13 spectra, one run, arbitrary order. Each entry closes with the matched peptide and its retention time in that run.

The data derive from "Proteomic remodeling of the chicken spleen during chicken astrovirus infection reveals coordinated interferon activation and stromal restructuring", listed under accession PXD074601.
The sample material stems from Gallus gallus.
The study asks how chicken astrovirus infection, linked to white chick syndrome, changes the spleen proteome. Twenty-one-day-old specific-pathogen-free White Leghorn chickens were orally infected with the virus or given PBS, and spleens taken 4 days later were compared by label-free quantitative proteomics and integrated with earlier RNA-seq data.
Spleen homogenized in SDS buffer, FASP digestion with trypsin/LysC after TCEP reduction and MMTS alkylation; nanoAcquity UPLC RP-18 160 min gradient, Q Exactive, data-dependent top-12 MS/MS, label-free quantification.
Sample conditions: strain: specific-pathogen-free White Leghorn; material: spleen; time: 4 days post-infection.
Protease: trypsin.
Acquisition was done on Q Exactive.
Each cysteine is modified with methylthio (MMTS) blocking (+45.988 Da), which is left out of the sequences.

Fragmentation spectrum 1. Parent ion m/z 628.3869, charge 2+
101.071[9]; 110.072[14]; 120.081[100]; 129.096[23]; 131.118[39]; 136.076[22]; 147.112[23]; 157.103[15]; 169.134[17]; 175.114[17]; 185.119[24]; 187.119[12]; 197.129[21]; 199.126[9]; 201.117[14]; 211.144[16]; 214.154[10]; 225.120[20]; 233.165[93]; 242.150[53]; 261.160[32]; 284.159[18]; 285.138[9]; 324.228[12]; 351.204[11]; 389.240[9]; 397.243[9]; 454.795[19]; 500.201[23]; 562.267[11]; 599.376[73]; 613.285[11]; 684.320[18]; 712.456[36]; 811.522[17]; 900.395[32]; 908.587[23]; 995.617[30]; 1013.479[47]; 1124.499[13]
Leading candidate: FISPVLPLIEK (confidence 99%)
Peak identities:
120.08  immonium F
147.11  y1
169.13  int. PV-CO
197.13  int. PV
211.14  int. LP
233.17  a2
261.16  b2
284.16  int. SPV
324.23  int. LPL
389.24  y3
397.24  int. ISPV
454.80  y8(2+)
599.38  y5
712.46  y6
811.52  y7
908.59  y8
995.62  y9
tR = 134.3 min

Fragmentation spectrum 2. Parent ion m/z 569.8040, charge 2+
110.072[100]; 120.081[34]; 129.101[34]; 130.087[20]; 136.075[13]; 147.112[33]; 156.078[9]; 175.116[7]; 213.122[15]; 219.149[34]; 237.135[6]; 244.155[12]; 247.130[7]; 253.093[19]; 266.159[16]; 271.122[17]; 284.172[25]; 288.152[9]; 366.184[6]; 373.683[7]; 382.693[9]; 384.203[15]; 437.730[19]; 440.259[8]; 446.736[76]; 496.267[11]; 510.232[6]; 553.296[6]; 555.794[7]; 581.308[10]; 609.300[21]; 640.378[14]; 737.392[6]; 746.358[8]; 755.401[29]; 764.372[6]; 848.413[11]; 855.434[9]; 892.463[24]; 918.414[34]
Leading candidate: FVHDSIGVHK (confidence 99%)
Peak identities:
110.07  immonium H
120.08  immonium F
129.10  y1-H2O
130.09  y1-NH3
147.11  y1
219.15  a2
237.14  int. VH
253.09  int. HD
266.16  y2-H2O
284.17  y2
384.20  b3
437.73  y8-H2O(2+)
440.26  y4
446.74  y8(2+)
496.27  y9(2+)
640.38  y6
737.39  y7-H2O
755.40  y7
855.43  b8
892.46  y8
tR = 30.2 min

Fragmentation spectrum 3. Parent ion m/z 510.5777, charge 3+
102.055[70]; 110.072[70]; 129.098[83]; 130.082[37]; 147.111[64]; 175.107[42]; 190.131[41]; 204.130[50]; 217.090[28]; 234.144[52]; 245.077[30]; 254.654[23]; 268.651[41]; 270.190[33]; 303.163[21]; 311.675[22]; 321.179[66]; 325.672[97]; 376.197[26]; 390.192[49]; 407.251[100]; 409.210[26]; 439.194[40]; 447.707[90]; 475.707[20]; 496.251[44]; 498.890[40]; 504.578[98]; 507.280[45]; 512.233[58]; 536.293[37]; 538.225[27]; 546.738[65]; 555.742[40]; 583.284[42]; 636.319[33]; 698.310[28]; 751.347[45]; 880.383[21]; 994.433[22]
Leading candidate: RLHENEDESVSSK (confidence 99%)
Peak identities:
102.06  immonium E
110.07  immonium H
147.11  y1
204.13  b3(2+)
234.14  y2
245.08  int. ED
268.65  b4(2+)
270.19  b2
303.16  y3-H2O
321.18  y3
325.67  b5(2+)
390.19  b6(2+)
407.25  b3
439.19  b7-NH3(2+)
447.71  b7(2+)
504.58  parent-H2O(3+)
507.28  y5
512.23  b8(2+)
536.29  b4
546.74  b9-H2O(2+)
555.74  b9(2+)
636.32  y6
751.35  y7
880.38  y8
994.43  y9
tR = 17.9 min

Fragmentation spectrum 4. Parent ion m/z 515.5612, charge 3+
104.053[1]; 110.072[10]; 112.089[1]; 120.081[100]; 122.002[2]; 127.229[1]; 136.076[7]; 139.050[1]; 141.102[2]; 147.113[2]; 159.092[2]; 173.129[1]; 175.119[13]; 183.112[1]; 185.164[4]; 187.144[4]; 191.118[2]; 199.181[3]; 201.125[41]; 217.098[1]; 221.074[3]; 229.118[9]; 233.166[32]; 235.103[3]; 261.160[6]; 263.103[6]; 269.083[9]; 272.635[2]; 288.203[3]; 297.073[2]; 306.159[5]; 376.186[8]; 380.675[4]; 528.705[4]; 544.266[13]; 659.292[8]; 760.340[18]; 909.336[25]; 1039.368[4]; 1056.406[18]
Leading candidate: LFDIFCTDTHMR (confidence 99%)
Peak identities:
104.05  immonium M
110.07  immonium H
120.08  immonium F
175.12  y1
201.13  int. DI-CO
229.12  int. DI
233.17  a2
261.16  b2
263.10  int. FD
272.64  y4(2+)
297.07  int. FC
306.16  y2
376.19  b3
380.68  y6(2+)
528.71  y8(2+)
544.27  y4
659.29  y5
760.34  y6
909.34  y7
1056.41  y8
tR = 133.4 min

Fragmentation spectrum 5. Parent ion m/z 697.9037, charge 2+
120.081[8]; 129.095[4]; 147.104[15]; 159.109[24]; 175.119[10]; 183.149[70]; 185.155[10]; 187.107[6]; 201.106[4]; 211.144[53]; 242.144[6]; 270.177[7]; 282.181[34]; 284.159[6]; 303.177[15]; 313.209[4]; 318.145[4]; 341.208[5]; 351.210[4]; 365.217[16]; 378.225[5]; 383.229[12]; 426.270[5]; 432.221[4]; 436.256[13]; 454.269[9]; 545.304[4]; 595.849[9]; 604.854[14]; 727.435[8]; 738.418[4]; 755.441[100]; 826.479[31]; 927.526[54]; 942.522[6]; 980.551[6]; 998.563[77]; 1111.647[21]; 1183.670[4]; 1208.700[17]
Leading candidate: SVPLATAPIIEQR (confidence 99%)
Peak identities:
175.12  y1
183.15  int. PL-CO
187.11  b2
211.14  int. PL
282.18  int. PLA
284.16  b3
303.18  y2
378.23  y6(2+)
383.23  int. PLAT
432.22  y3
454.27  int. PLATA
545.30  y4
595.85  y11-H2O(2+)
604.85  y11(2+)
738.42  y6-NH3
755.44  y6
826.48  y7
927.53  y8
980.55  y9-H2O
998.56  y9
1111.65  y10
1208.70  y11
tR = 83.2 min

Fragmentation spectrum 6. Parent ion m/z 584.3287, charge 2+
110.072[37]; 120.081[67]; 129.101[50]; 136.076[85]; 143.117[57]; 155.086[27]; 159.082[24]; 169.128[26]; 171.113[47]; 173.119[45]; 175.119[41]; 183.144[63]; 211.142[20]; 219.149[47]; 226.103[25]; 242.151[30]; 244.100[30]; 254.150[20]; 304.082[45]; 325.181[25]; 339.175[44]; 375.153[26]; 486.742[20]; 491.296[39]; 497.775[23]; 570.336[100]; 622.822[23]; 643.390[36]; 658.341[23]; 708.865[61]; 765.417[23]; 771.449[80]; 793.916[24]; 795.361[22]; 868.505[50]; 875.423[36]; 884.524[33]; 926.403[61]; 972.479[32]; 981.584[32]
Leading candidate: GEPLQQLNLR (confidence 99%)
Peak identities:
175.12  y1
491.30  y8(2+)
643.39  y5
771.45  y6
884.52  y7
981.58  y8
tR = 77.8 min

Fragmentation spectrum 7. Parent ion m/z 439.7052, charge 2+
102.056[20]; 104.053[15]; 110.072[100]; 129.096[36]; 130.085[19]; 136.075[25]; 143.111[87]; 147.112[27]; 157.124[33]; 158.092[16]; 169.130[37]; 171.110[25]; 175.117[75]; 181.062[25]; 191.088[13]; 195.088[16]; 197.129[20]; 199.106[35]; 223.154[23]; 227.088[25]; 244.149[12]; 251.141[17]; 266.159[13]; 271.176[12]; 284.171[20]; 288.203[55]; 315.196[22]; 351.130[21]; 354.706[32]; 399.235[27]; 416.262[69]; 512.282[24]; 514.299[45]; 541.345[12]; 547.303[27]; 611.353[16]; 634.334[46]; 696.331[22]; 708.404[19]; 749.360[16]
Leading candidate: EDSMQLR (confidence 99%)
Peak identities:
102.06  a1
104.05  immonium M
158.09  y1-NH3
175.12  y1
271.18  y2-NH3
288.20  y2
399.24  y3-NH3
416.26  y3
547.30  y4
634.33  y5
749.36  y6
tR = 32.1 min

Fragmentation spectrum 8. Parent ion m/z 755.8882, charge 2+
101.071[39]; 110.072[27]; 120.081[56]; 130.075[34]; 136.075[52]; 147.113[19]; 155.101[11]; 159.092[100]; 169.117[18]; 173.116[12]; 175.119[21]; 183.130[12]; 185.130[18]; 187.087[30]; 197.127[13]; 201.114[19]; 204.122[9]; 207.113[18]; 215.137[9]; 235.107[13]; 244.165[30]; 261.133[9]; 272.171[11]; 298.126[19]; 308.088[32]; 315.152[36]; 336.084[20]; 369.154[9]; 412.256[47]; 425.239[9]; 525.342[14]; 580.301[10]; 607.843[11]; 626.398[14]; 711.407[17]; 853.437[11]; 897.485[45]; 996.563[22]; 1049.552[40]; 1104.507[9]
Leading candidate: EAWQVWADIPAPK (confidence 99%)
Peak identities:
101.07  immonium Q
147.11  y1
159.09  immonium W
244.17  y2
369.15  b3-H2O
412.26  y4
525.34  y5
711.41  y7
897.49  y8
996.56  y9
tR = 129.2 min

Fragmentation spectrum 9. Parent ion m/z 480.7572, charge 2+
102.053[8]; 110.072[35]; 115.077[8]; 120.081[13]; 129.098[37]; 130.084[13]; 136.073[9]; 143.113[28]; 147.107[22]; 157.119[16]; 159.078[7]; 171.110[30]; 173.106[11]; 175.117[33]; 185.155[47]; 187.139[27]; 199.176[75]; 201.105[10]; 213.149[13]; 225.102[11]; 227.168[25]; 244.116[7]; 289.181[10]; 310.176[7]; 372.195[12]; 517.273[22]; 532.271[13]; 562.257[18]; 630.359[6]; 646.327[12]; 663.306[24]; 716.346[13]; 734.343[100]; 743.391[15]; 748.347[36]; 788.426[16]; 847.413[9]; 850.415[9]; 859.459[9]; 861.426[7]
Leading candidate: LIATGSQDR (confidence 99%)
Peak identities:
175.12  y1
244.12  y4-H2O(2+)
562.26  y5
663.31  y6
734.34  y7
tR = 23.8 min

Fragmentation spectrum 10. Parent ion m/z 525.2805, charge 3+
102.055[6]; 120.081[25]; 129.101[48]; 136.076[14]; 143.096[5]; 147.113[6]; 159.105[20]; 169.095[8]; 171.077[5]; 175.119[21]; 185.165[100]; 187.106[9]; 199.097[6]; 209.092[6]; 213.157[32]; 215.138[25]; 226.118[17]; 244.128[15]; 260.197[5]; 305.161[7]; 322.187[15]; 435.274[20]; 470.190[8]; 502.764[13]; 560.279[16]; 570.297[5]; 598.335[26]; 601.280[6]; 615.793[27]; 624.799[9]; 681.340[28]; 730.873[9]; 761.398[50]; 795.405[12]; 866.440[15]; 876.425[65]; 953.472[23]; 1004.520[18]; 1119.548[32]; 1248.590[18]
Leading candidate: IVLEDKDYYLFR (confidence 99%)
Peak identities:
102.06  immonium E
120.08  immonium F
136.08  immonium Y
175.12  y1
185.17  a2
213.16  b2
244.13  int. DK
305.16  y2-NH3
322.19  y2
435.27  y3
502.76  y7(2+)
560.28  y8(2+)
598.34  y4
615.79  y9-H2O(2+)
624.80  y9(2+)
681.34  y10(2+)
730.87  y11(2+)
761.40  y5
876.43  y6
1004.52  y7
1119.55  y8
1248.59  y9
tR = 104.2 min

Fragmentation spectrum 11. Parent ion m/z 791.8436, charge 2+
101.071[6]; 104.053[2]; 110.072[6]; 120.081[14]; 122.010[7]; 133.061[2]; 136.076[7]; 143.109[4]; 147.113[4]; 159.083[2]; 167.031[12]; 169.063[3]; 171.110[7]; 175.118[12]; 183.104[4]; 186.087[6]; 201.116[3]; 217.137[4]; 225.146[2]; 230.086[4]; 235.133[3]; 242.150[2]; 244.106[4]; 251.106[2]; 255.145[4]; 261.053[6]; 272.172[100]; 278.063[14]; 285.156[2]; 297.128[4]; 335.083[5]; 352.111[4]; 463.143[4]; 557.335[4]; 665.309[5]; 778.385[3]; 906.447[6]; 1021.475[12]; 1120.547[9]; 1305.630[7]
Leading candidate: CQGQVDQLFMDPR (confidence 99%)
Peak identities:
101.07  immonium Q
104.05  immonium M
120.08  immonium F
122.01  a1
175.12  y1
186.09  int. QG
242.15  int. QL
255.15  y2-NH3
272.17  y2
278.06  b2
285.16  int. GQV
335.08  b3
463.14  b4
665.31  y5
778.39  y6
906.45  y7
1021.48  y8
1120.55  y9
1305.63  y11
tR = 103.1 min

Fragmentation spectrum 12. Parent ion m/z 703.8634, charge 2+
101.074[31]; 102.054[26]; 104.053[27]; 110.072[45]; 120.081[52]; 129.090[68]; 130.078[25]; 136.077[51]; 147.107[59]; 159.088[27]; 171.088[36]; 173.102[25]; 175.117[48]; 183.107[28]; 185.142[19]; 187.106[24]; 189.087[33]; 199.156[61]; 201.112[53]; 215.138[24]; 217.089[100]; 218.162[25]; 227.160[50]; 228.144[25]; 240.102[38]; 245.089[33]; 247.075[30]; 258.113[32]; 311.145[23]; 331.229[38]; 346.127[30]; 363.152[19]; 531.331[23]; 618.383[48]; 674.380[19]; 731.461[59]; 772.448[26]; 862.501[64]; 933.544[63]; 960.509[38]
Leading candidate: TDEQAMLSSILAK (confidence 99%)
Peak identities:
102.05  immonium E
104.05  immonium M
189.09  a2
331.23  y3
346.13  b3
618.38  y6
731.46  y7
862.50  y8
933.54  y9
tR = 116.0 min

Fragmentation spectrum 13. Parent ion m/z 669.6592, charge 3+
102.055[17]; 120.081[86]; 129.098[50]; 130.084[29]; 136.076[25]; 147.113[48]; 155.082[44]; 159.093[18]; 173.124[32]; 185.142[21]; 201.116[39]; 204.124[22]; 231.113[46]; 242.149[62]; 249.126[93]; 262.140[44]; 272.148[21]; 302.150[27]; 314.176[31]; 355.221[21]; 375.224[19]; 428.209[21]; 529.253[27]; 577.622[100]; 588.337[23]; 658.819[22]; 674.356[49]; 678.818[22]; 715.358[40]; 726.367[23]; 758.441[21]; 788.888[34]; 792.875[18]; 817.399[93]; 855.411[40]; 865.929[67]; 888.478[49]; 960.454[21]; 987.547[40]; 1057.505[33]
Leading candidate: EFPGFLENQRDPMALDK (confidence 99%)
Peak identities:
102.06  a1
120.08  immonium F
147.11  y1
249.13  a2
262.14  y2
302.15  int. FPG
375.22  y3
577.62  y15(3+)
658.82  y11(2+)
674.36  y6
715.36  y12(2+)
788.89  y13(2+)
817.40  y14(2+)
865.93  y15(2+)
tR = 113.6 min